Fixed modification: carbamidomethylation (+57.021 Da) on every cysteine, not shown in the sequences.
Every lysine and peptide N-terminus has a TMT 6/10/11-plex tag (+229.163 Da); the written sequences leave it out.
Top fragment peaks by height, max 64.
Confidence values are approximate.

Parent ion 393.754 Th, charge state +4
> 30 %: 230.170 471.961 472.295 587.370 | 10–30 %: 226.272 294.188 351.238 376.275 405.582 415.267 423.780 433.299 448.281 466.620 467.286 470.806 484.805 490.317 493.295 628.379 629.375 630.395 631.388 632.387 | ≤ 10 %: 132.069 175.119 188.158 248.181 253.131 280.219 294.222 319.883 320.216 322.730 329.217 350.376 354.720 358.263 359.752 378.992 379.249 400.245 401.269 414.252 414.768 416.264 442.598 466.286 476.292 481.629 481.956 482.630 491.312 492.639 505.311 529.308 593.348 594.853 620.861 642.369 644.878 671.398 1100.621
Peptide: KGGQRPGGK 0.99
PTMs: only the fixed ones | Chemical formula: C60[13C]12H125N18[15N]3O17 | Intensity explained: 33% | Bond coverage: 8 of 8 | Protein match: Ribosome biogenesis regulatory protein homolog (RRS1, Q15050) | Protein positions: 354-362 | Organism: Homo sapiens
What each peak is: 230.170: cleaved tag | 294.188: y4²⁺ | 294.222: b1²⁺ | 322.730: b2²⁺ | 329.217: b5³⁺ | 351.238: b3²⁺ | 358.263: y1-H2O | 376.275: y1 | 415.267: b4²⁺ | 416.264: y2-NH3 | 433.299: y2 | 484.805: b5-NH3²⁺ | 490.317: y3 | 493.295: y8²⁺ | 587.370: y4

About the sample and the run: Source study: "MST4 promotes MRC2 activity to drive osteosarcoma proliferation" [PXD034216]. The biological material was derived from Homo sapiens. Recorded for this sample: strain: SaOS-2; material: osteosarcoma cells; tmt mix: MST4 overexpression and empty vector control, three replicates each. The peptides come from proteins digested with trypsin. These are HCD spectra acquired on Orbitrap Fusion.